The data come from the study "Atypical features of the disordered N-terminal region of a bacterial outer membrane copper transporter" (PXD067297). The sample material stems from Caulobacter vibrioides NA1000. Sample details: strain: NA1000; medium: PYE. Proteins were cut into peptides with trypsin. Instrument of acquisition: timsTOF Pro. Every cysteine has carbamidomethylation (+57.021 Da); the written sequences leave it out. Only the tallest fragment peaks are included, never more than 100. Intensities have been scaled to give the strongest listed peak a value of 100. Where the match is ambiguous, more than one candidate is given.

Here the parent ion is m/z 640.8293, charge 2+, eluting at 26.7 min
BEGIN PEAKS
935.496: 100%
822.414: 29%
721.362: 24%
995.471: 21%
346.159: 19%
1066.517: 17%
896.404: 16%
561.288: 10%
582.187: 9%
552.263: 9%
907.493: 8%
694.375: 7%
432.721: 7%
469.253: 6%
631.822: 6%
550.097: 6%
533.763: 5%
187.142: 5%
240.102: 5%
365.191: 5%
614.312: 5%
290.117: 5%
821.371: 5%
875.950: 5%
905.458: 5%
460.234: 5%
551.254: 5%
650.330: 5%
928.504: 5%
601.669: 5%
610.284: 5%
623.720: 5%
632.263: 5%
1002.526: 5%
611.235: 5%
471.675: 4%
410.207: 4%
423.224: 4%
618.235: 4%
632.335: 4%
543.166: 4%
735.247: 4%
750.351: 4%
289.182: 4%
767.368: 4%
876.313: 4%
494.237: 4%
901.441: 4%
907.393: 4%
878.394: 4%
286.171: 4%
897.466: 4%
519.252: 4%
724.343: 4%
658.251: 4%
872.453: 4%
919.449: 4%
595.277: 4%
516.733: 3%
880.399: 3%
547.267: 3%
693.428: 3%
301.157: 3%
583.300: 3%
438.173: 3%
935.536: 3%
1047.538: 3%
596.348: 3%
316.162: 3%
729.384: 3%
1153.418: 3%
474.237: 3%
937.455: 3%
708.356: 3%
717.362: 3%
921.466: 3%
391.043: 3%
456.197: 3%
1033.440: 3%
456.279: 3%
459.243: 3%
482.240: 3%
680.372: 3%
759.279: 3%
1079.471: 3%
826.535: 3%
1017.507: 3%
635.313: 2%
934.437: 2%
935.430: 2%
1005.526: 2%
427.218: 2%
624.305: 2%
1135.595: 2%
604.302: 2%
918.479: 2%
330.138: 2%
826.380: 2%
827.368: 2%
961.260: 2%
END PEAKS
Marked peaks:
ion	m/z
a2	187.142
b3	286.171
y3	346.159
internal-HNI	365.191
internal-ADHN	438.173
b5	456.279
y4	459.243
y10^2	533.763
precursor-18^2	631.822
a7	680.372
b7	708.356
b8	822.414
y8-18	878.394
y8	896.404
a9	907.493
b9-17	918.479
b9	935.496
y9	995.471
y10	1066.517
Best match: TLAVADHNIPTE (firm)
Monoisotopic mass: 1279.6408 Da | Backbone bonds with an ion: 7 of 11 | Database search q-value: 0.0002 | Protein match: 3-isopropylmalate dehydratase large subunit (leuC, B8GY66) | Location: 57-68 | Specificity: one end was not made by the enzyme